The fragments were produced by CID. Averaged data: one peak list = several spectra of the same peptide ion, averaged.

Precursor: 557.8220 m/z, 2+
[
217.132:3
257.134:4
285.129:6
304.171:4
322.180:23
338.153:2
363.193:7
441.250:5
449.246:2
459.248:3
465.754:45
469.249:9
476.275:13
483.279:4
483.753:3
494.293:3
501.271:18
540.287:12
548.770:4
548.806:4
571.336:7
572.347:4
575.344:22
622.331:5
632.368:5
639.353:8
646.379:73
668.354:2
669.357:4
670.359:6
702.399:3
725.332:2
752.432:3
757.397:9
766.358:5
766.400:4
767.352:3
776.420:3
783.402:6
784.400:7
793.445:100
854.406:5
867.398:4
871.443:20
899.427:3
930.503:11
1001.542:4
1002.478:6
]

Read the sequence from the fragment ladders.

The precursor appears at m/z 557.8220 with charge 2+; its neutral mass is 1113.629 Da.

The y series goes from the C-terminus, and its starting value is water plus a proton (19.018):
y ion 363.193: +344.175 = a gap that this step does not resolve
y ion 476.275: +113.082 = L/I
y ion 575.344: +99.069 = V
y ion 646.379: +71.035 = A
y ion 793.445: +147.066 = F
y ion 930.503: +137.058 = H
y ion 1001.542: +71.039 = A
The whole peptide (MH+) lies 113.09 above the last y ion, matching L/I

From a start of one proton (1.007), the b ions read from the N-terminal end:
b ion 322.180: +321.173 = a gap that this step does not resolve
b ion 469.249: +147.069 = F
b ion 540.287: +71.038 = A
b ion 639.353: +99.066 = V
b ion 752.432: +113.079 = L/I
Difference between MH+ less water and the last b ion: 344.19 = a gap that this step does not resolve

Result: LAHFAVL[344.175 Da], incomplete where a mass is shown. Leu and Ile weigh the same, so both are written L.

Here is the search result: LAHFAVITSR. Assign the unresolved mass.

344.175 Da is TSR, whose residues add up to 344.181.
Peptide mass: 1113.629 Da (calculated).

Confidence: confident, 99%
Fragment ions:
m/z 793.445: y7+
m/z 646.379: y6+
m/z 465.754: y8++
m/z 322.180: b3+
m/z 575.344: y5+
m/z 501.271: y9++
m/z 476.275: y4+
m/z 540.287: b5+
m/z 930.503: y8+
m/z 469.249: b4+
m/z 639.353: b6+
m/z 363.193: y3+
m/z 285.129: internal-HF
m/z 441.250: a4+
m/z 257.134: internal-HF-CO
m/z 548.806: prec-H2O++
m/z 1001.542: y9+
m/z 304.171: b3-H2O+
m/z 776.420: y7-NH3+
m/z 752.432: b7+
m/z 459.248: y4-NH3+